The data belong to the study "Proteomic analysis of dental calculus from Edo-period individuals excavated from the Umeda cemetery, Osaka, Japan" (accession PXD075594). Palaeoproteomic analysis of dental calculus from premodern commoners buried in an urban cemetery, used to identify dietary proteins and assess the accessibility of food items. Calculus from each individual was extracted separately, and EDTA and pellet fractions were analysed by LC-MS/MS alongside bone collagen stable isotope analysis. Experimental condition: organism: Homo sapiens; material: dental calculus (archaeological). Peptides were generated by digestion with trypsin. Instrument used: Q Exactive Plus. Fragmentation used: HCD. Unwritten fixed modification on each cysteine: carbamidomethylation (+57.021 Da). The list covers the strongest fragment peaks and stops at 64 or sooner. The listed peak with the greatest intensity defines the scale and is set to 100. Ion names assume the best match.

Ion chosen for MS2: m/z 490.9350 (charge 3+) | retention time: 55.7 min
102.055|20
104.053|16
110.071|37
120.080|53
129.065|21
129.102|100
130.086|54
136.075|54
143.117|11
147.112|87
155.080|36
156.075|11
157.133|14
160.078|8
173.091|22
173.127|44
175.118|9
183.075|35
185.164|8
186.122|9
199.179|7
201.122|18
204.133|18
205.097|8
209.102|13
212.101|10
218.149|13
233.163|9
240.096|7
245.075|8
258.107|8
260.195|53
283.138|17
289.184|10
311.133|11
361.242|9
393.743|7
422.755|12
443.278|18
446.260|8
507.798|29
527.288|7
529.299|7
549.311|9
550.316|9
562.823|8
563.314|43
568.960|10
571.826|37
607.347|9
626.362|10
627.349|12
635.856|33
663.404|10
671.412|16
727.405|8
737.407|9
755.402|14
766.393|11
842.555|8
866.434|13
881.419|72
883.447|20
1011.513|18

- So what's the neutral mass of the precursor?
  With 1.00728 as the proton mass, (m/z − 1.00728) × 3 = 1469.783 Da.

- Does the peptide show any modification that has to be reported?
  The answer is yes: deamidation on Q12.

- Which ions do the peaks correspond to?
  147.112 [y1 +K]; 260.195 [y2 +L]; 446.260 [y4 +GQ[Deamidated]]; 393.743 [y7++ +RLA]; 443.278 [y8++ +V]; 507.798 [y9++ +E]; 571.826 [y10++ +Q]; 607.347 [y11++ +A]; 635.856 [y12++ +G]; 258.107 [b3 +EAG]; 129.102 [y1-H2O]; 130.086 [y1-NH3]; 562.823 [y10-H2O++]; 563.314 [y10-NH3++]; 183.075 [b2-H2O]; 240.096 [b3-H2O]; 311.133 [b4-H2O]; 102.055 [a1]; 173.091 [a2]

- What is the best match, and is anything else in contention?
  EAGAQEVRLAGQ[Deamidated]LK (very high, 98%)